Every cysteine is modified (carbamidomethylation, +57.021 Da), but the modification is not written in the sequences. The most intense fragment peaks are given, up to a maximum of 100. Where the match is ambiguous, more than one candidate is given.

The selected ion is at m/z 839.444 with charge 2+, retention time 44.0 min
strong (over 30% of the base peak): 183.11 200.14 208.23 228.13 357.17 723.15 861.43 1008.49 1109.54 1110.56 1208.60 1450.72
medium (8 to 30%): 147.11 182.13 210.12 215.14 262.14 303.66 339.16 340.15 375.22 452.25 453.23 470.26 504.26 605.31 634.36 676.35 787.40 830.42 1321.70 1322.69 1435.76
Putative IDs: {"QVELVTFGQATELDK": 0.99}
PTMs: none | Matched intensity: 68% | Backbone bonds with an ion: 12 of 14 | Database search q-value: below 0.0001 | Precursor neutral mass: 1676.873 Da
Peak identities: y1 147.11, y2 262.14, y3 375.22, y4 504.26, y5 605.31, y6 676.35, y8 861.43, y9 1008.49, y10 1109.54, y11 1208.60, y12 1321.70, y13 1450.72, b2 228.13, b3 357.17, b4 470.26, b2-18 210.12, b3-18 339.16, b3-17 340.15, b4-18 452.25, b4-17 453.23, a2 200.14, precursor-18^2+ 830.42

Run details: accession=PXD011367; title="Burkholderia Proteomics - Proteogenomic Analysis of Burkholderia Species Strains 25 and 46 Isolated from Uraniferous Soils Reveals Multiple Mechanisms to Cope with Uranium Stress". The biological material was derived from Burkholderia sp. H5.7(2011). Conditions of this sample: strain: SRS-46; genome: SAMN08567954; material: cells; treatment: untreated (no uranium); dose: 0 µM uranium; time: 1 day; medium: 4 M medium with 0.04% yeast extract. Enzyme: trypsin. Which instrument? Q Exactive.